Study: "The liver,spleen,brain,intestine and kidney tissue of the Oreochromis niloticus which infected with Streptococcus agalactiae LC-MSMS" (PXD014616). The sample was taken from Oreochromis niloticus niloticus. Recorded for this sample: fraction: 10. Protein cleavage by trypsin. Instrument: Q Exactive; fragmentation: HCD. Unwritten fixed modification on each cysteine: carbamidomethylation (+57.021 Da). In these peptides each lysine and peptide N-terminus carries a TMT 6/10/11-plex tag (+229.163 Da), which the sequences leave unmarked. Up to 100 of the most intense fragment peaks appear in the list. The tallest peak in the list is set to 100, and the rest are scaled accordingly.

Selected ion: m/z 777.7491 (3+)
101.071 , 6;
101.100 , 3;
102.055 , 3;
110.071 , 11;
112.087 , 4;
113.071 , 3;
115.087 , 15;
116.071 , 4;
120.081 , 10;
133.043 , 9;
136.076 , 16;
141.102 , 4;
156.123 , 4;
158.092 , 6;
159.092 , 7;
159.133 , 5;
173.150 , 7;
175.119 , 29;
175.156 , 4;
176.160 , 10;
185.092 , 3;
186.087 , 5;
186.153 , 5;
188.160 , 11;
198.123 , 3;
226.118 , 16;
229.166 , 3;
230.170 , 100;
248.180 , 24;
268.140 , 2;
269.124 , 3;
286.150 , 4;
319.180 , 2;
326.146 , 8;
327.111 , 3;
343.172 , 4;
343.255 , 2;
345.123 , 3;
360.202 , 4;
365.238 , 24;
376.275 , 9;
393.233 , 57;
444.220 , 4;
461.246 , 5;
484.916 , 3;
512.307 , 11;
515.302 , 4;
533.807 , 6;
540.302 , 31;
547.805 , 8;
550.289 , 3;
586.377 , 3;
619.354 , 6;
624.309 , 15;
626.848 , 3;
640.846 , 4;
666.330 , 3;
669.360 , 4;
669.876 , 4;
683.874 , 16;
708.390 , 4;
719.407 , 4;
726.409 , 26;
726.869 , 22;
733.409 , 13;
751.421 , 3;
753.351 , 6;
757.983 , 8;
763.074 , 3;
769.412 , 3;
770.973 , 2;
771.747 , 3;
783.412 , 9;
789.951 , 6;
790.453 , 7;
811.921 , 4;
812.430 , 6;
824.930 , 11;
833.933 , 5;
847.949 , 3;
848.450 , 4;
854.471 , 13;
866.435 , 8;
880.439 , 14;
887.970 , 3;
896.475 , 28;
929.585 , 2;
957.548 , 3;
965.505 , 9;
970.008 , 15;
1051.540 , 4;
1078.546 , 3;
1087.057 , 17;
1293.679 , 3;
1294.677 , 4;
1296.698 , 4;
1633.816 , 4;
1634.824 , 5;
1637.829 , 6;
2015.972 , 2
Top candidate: YFPAGDKEVIEYTGQR (0.99)
Modified residues: only the fixed ones
Formula: C101[13C]8H165N23[15N]2O31
Theoretical neutral mass: 2330.2312 Da
Precursor mass error: -2.5 ppm
Backbone bonds with an ion: 13 of 15
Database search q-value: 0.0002
Source protein: Protein disulfide-isomerase (pdia2, A0A669BXF7)
Protein positions: 485-500
Annotation:
175.12 y1
360.20 y3
461.25 y4
624.31 y5
753.35 y6
866.44 y7
965.51 y8
726.41 y10(2+)
812.43 y12(2+)
847.95 y13(2+)
896.48 y14(2+)
970.01 y15(2+)
393.23 b1
540.30 b2
708.39 b4
880.44 b6
619.35 b7(2+)
683.87 b8(2+)
733.41 b9(2+)
789.95 b10(2+)
854.47 b11(2+)
158.09 y1-17
286.15 y2-17
343.17 y3-17
444.22 y4-17
887.97 y14-17(2+)
365.24 a1
512.31 a2
771.75 parent-18(3+)
186.09 internal-GQ
226.12 internal-PAG
586.38 internal-KEV
101.07 immonium Q
102.06 immonium E
112.09 immonium R-17
120.08 immonium F
136.08 immonium Y
230.17 cleaved tag
790.45 b10(2+) isotope
848.45 y13(2+) isotope